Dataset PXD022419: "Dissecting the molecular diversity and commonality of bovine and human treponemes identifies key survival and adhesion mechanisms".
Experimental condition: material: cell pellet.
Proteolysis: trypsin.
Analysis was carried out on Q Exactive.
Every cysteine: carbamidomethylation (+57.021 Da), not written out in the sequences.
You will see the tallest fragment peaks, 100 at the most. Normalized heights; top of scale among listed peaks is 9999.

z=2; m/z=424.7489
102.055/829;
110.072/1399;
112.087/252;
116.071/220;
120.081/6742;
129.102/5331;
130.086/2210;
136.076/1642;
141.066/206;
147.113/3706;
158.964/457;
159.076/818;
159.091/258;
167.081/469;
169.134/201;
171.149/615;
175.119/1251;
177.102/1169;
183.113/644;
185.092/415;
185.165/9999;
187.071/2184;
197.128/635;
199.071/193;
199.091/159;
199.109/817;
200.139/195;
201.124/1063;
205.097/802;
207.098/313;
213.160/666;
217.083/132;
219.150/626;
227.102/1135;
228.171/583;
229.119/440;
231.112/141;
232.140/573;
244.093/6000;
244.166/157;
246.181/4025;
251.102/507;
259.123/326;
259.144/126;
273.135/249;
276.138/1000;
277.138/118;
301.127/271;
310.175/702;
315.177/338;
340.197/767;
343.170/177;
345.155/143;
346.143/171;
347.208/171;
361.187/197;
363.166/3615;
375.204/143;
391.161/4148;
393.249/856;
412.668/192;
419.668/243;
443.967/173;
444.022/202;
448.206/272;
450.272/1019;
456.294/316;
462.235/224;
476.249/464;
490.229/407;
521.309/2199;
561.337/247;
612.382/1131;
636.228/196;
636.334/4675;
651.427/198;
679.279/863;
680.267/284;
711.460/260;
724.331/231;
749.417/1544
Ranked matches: {"VIDAGFVK": "99%"}
Precursor error: +3.4 ppm; Cleavages seen: 7 of 7; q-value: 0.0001; Protein match: Anti-sigma factor antagonist (FUT82_16485, A0A0B7GXP1); Protein positions: 53-60; Measured neutral mass: 847.483 Da; Order taken from the database: none
Matched peaks:
  120.081 imm. F
  129.102 y1-H2O
  130.086 y1-NH3
  147.113 y1
  159.076 int. DA-CO
  177.102 int. GF-CO
  185.165 a2
  187.071 int. DA
  201.124 int. ID-CO
  205.097 int. GF
  213.160 b2
  228.171 y2-H2O
  229.119 int. ID
  244.093 int. DAG
  246.181 y2
  310.175 b3-H2O
  375.204 int. AGFV
  391.161 int. DAGF
  393.249 y3
  450.272 y4
  521.309 y5
  636.334 y6
  749.417 y7